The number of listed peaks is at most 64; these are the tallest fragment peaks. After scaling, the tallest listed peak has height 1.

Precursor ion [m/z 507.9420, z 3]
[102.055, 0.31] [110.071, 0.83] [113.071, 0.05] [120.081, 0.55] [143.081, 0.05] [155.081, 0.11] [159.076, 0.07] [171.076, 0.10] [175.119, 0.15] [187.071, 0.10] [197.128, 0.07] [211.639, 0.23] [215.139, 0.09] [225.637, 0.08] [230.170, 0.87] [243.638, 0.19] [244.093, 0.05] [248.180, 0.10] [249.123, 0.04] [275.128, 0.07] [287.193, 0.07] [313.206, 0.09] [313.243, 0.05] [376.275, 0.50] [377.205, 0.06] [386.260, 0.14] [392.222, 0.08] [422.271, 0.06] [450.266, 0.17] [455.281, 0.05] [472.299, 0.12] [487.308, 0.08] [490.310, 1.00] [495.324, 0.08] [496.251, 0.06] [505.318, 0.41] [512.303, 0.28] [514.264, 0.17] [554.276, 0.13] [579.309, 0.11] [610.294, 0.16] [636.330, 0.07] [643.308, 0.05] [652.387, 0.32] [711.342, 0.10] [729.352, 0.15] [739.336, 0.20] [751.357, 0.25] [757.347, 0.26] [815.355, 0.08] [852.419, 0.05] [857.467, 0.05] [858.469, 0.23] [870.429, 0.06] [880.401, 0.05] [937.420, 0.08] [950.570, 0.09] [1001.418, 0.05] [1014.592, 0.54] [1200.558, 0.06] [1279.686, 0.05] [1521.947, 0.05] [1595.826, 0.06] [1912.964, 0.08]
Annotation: 102.06 a1, 120.08 imm(F), 215.14 a2, 230.17 tag ion, 249.12 b4-17^2, 376.28 y1, 487.31 y2-18, 496.25 b4-18, 505.32 y2, 514.26 b4, 610.29 b5-18, 652.39 y3, 729.35 a6, 739.34 b6-18, 757.35 b6, 852.42 b7-18, 870.43 b7, 1279.69 y8
Peptide matches:
- ELDRNELFEK(tmt), 0.99
Mods: a TMT 6/10/11-plex tag on K10
Formula: C64[13C]4H109N16[15N]O22
Theoretical neutral mass: 1520.8038 Da
Precursor mass error: +0.3 ppm
Cleavages seen: 6 of 9
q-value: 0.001
Species: Homo sapiens
Measured neutral mass: 1520.804 Da

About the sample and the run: Sample organism: Homo sapiens. Conditions of this sample: material: esophageal biopsy; multiplexed: Barrett's esophagus, paired adjacent normal and non-Barrett's control biopsies. Digested with trypsin. The experiment used Q Exactive HF-X as its mass spectrometer. These are deconvoluted peaks, so an ion of higher charge, the precursor included, can appear at its 1+ m/z.